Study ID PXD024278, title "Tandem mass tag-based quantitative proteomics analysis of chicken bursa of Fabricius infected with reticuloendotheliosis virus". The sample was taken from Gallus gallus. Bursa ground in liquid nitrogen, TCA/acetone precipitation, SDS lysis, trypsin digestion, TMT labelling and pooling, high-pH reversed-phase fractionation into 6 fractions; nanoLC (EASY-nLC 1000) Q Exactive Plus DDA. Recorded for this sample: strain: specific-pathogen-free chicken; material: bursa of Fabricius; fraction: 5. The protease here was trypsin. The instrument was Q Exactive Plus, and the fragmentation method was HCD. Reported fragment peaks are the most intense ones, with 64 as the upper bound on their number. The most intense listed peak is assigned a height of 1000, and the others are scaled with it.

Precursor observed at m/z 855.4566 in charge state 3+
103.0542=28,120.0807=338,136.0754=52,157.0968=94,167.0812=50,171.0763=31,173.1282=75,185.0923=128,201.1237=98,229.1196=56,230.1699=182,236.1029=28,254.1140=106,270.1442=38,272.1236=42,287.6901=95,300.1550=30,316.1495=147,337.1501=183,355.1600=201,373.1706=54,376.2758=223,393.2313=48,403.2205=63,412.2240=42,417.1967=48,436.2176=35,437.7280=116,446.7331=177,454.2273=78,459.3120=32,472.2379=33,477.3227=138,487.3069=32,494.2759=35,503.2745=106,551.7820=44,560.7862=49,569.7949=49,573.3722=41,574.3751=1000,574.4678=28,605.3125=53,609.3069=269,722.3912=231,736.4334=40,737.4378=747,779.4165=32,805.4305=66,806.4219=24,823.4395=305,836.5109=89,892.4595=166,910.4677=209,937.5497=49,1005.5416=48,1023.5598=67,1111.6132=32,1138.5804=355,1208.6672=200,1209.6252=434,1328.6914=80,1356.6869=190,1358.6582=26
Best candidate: [+229.1629]-YTDLTSLDAFPSSTVYPTK[+229.1629]
How sure: 99%
Explained intensity: 81%; Source protein: DNA replication licensing factor MCM3 (MCM3, Q5ZMN2); Residues: 160-178; Organism: Gallus gallus; Stretches of unproven order: none
Peak annotations: y1+ 376.2758; y2+ 477.3227; y3+ 574.3751; y3++ 287.6901; y4+ 737.4378; y5+ 836.5109; y6+ 937.5497; y8+ 1111.6132; y9+ 1208.6672; b1+ 393.2313; b2+ 494.2759; b3+ 609.3069; b4+ 722.3912; b5+ 823.4395; b6+ 910.4677; b7+ 1023.5598; b8+ 1138.5804; b9+ 1209.6252; b10+ 1356.6869; y2-H2O+ 459.3120; b5-H2O+ 805.4305; b6-H2O+ 892.4595; b7-H2O+ 1005.5416; a10+ 1328.6914; internal-PS-CO 157.0968; internal-PS-H2O 167.0812; internal-SL-CO 173.1282; internal-PS 185.0923; internal-SL 201.1237; internal-DL 229.1196; internal-PSS-H2O 254.1140; internal-PSS 272.1236; internal-LDA 300.1550; internal-SLD 316.1495; internal-PSST 373.1706; internal-DLTS 417.1967; internal-PSSTV 472.2379; imm. F 120.0807; imm. Y 136.0754; whole tag 230.1699